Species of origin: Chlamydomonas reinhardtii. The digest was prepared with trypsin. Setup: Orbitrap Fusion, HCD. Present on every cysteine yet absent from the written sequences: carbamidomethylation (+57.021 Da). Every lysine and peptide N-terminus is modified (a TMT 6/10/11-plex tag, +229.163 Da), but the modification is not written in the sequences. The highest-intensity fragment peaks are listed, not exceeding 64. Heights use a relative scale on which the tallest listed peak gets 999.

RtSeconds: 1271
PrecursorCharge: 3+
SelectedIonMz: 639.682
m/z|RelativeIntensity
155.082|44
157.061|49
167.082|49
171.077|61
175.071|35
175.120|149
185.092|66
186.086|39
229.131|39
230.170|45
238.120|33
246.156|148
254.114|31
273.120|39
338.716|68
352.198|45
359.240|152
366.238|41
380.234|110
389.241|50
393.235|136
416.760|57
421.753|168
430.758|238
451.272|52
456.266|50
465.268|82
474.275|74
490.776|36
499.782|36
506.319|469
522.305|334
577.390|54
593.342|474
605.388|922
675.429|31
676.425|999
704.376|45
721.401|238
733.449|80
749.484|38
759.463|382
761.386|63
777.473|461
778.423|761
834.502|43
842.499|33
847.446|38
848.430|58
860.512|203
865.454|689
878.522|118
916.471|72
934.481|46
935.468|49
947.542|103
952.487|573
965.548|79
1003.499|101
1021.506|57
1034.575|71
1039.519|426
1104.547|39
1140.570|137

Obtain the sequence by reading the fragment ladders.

The precursor is at m/z 639.682, its charge is 3+, and its neutral mass is 1916.024 Da.

y series, C-terminal residue first, counted from water plus a proton (19.018):
y1 175.120: +156.102 = R
y2 246.156: +71.036 = A
y3 359.240: +113.084 = L/I
y4 522.305: +163.065 = Y
y5 593.342: +71.037 = A
y6 721.401: +128.059 = Q
y7 778.423: +57.022 = G
y8 865.454: +87.031 = S
y9 952.487: +87.033 = S
y10 1039.519: +87.032 = S
y11 1140.570: +101.051 = T
Intact peptide (MH+) less the final y ion: 776.46 = an unresolved gap

Beginning at a proton (1.007), read the b ions from the N-terminus:
b1 393.235: +392.228 = Y with the terminal +229.16
b2 506.319: +113.084 = L/I
b3 605.388: +99.069 = V
b4 676.425: +71.037 = A
b5 777.473: +101.048 = T
b6 878.522: +101.049 = T
b7 965.548: +87.026 = S

YLVATTSSSGQAYIAR, calculated mass 1916.021 Da, is the peptide that was matched. Telling L from I takes more than these masses.

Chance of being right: 99%
Matched peaks:
- y1, 175.120
- y2, 246.156
- y3, 359.240
- y4, 522.305
- y5, 593.342
- y6, 721.401
- y7, 778.423
- y8, 865.454
- y9, 952.487
- y10, 1039.519
- y11, 1140.570
- b1, 393.235
- b2, 506.319
- b3, 605.388
- b4, 676.425
- b5, 777.473
- b6, 878.522
- b7, 965.548
- y2-NH3, 229.131
- y6-NH3, 704.376
- y8-H2O, 847.446
- y8-NH3, 848.430
- y9-H2O, 934.481
- y9-NH3, 935.468
- y10-H2O, 1021.506
- b5-H2O, 759.463
- b6-H2O, 860.512
- b7-H2O, 947.542
- b8-H2O, 1034.575
- a3, 577.390
- internal SS-H2O, 157.061
- internal SS, 175.071
- internal GQ, 186.086
- internal SGQ, 273.120
- intact tag, 230.170